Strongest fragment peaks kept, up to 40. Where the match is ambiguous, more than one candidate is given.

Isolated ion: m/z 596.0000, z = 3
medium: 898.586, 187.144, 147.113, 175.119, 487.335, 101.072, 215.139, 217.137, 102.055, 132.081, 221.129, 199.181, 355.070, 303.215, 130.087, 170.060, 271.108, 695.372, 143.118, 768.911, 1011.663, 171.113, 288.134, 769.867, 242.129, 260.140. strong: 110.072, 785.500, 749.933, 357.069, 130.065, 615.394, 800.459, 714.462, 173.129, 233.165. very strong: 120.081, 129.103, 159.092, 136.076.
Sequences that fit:
1. WTTEEQLLAVQAIRK (99%)
Modifications: none; Elemental formula: C80H132N22O24; Precursor error: -0.2 ppm; Explained intensity: 46%; Protein: REST corepressor 1 (RCOR1, Q9UKL0)
Peak labels: 101.072: Q immonium; 102.055: E immonium; 129.103: y1-18; 130.087: y1-17; 147.113: y1; 159.092: W immonium; 260.140: a2; 288.134: b2; 303.215: y2; 487.335: y4; 615.394: y5; 714.462: y6; 749.933: y13(2+); 785.500: y7; 800.459: y14(2+); 898.586: y8; 1011.663: y9

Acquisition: The material is from Homo sapiens. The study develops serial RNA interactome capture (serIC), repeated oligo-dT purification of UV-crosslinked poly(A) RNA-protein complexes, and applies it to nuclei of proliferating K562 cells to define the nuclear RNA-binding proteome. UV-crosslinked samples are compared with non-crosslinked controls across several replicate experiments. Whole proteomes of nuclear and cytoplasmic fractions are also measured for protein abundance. Sample conditions: strain: K562; material: nuclear fraction; extract: total protein; method: nanoLC-MS/MS Q Exactive Plus, data-dependent. Digestion was done with trypsin. Ions fragmented via HCD.